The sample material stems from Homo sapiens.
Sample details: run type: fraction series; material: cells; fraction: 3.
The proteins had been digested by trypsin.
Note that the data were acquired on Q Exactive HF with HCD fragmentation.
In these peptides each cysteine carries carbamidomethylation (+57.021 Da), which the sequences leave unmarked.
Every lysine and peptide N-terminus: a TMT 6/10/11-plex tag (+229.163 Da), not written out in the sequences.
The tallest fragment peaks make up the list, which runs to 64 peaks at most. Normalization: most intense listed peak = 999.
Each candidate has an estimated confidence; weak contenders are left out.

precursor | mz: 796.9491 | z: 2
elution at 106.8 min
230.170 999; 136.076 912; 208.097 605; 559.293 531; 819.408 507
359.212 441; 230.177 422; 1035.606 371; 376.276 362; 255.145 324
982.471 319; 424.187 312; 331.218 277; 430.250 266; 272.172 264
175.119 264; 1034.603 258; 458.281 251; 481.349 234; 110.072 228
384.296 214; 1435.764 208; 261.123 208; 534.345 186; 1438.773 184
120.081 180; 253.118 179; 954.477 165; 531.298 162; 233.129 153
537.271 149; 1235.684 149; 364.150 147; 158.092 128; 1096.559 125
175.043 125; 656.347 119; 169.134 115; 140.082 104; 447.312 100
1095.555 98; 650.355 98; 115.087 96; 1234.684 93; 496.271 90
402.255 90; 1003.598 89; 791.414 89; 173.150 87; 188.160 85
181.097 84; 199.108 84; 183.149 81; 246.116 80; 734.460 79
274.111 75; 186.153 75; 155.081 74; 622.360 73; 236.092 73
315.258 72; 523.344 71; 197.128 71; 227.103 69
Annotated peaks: 136.076 = immonium Y; 158.092 = y1-NH3; 175.119 = y1; 230.170 = intact tag; 255.145 = y2-NH3; 272.172 = y2; 331.218 = a1; 359.212 = b1; 402.255 = a2; 424.187 = int. PYY; 430.250 = b2; 531.298 = a3; 537.271 = int. PYYL; 559.293 = b3; 650.355 = int. PYYLL; 656.347 = b4; 791.414 = a5; 819.408 = b5; 954.477 = a6; 982.471 = b6; 1034.603 = y8; 1095.555 = b7; 1096.559 = b7+i; 1234.684 = y10
Suggested sequence: EAEPYYLLLPR
Probability correct: 99%
Formula: C73[13C]4H118N15[15N]O20 | Monoisotopic mass: 1591.8813 Da | Matched intensity: 53% | Bonds covered: 9 of 10 | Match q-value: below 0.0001 | From protein: Autophagy protein 5 (ATG5, Q9H1Y0) | Position in protein: 31-41 | Observed mass: 1591.884 Da